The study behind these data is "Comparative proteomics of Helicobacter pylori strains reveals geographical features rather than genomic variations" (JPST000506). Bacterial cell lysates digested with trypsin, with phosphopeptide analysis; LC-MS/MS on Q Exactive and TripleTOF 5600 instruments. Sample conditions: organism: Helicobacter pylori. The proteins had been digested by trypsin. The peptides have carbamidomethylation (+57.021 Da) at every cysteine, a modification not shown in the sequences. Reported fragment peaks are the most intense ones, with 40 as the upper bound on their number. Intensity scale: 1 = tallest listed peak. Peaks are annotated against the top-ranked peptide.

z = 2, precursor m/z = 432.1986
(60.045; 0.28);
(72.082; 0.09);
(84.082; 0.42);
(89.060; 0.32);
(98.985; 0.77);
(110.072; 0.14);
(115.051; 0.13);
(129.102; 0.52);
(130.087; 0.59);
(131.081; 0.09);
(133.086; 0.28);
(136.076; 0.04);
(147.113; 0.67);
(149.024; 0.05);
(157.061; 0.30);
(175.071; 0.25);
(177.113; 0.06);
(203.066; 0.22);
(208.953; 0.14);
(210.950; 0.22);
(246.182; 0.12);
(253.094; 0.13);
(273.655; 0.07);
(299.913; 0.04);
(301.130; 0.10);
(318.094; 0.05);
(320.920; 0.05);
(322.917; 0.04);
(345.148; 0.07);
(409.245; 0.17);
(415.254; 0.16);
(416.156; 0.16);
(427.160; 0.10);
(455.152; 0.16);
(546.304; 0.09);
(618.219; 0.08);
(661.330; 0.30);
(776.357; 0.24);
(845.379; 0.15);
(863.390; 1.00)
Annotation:
| m/z | ion |
|---|---|
| 147.113 | y1 +K |
| 246.182 | y2 +V |
| 409.245 | y3 +Y |
| 546.304 | y4 +H |
| 273.655 | y4++ |
| 661.330 | y5 +D |
| 776.357 | y6 +D |
| 203.066 | b2 +SD |
| 318.094 | b3 +D |
| 455.152 | b4 +H |
| 618.219 | b5 +Y |
| 129.102 | y1-H2O |
| 130.087 | y1-NH3 |
| 60.045 | a1 |
| 175.071 | a2 |
| 427.160 | a4 |
| 863.390 | prec |
| 253.094 | internal DH |
| 301.130 | internal HY |
| 416.156 | internal DHY |
| 72.082 | imm. V |
| 84.082 | imm. K-NH3 |
| 110.072 | imm. H |
| 136.076 | imm. Y |
Leading candidate: SDDHYVK, 99%
Molecular formula: C37H54N10O14 | Monoisotopic mass: 862.3821 Da | Error: +0.6 ppm | Explained intensity: 68% | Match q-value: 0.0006 | From protein: Urease subunit alpha (ureA, A0A024BYG4) | Residues: 228-234 | Measured neutral mass: 862.383 Da | Residues whose order the peaks leave open: none